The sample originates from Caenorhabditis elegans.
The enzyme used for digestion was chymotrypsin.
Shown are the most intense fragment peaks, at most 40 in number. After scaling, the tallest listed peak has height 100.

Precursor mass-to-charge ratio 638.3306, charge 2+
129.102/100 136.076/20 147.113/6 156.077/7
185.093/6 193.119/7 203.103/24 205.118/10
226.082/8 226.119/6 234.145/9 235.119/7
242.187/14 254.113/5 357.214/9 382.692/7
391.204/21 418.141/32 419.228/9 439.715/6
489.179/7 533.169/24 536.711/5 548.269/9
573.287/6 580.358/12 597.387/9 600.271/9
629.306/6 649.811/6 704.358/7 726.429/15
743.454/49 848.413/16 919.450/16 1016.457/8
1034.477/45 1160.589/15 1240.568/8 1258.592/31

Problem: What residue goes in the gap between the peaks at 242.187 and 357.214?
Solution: Measured gap 115.027 versus residue mass 115.027: a match to aspartate (D).

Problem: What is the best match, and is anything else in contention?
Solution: LKDAGSGVENASK
P(correct): 99%

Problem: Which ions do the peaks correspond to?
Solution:
y1-H2O: 129.102
y1: 147.113
y2: 234.145
b2: 242.187
b3: 357.214
y4: 419.228
y5: 548.269
y7: 704.358
y9: 848.413
y10: 919.450
y11: 1034.477

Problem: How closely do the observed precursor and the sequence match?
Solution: 0.0 ppm, based on a calculated m/z of 638.3306.

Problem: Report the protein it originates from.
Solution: Very long-chain specific acyl-CoA dehydrogenase, mitochondrial (acdh-12, Q19057), residues 576 to 588.